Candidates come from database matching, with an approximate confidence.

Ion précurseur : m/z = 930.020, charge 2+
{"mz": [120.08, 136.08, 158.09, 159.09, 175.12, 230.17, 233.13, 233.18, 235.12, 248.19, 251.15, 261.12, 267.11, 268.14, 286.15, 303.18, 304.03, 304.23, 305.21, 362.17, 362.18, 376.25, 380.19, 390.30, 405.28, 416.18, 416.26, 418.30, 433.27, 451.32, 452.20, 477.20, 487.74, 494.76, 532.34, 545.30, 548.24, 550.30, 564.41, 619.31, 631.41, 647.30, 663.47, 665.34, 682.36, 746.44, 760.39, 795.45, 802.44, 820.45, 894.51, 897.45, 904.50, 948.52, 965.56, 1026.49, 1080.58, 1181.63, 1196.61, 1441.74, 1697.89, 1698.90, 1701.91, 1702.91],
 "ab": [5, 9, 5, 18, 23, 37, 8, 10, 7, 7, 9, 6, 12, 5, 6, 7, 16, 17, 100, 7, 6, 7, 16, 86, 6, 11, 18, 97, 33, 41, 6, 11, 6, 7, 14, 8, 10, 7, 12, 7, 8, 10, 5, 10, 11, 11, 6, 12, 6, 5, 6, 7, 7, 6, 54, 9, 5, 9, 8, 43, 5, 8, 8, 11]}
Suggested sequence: (tmtpro)-LPYTDAVLHEIQR, high, 99%
Backbone bonds with an ion: 11 of 12
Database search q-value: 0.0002
Observed mass: 1858.025 Da
Stretches of unproven order: P2-Y3
Assignments: 175.12 = y1+; 303.18 = y2+; 416.26 = y3+; 545.30 = y4+; 682.36 = y5+; 795.45 = y6+; 894.51 = y7+; 965.56 = y8+; 1080.58 = y9+; 1181.63 = y10+; 1441.74 = y12+; 418.30 = b1+; 158.09 = y1-NH3+; 286.15 = y2-NH3+; 665.34 = y5-NH3+; 948.52 = y8-NH3+; 390.30 = a1+; 233.13 = int PY-CO; 251.15 = int LH; 261.12 = int PY; 267.11 = int HE; 362.17 = int PYT; 362.18 = int LHE-H2O; 380.19 = int LHE; 477.20 = int PYTD; 548.24 = int PYTDA; 647.30 = int PYTDAV; 136.08 = imm Y; 305.21 = tag ion

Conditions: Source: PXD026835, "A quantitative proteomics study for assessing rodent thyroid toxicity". Species sampled: Rattus norvegicus. Conditions of this sample: strain: Wistar (RjHan:WI), male; material: liver; fraction: 1. Enzyme: trypsin. Fragmentation was carried out by HCD, with Q Exactive HF as the instrument.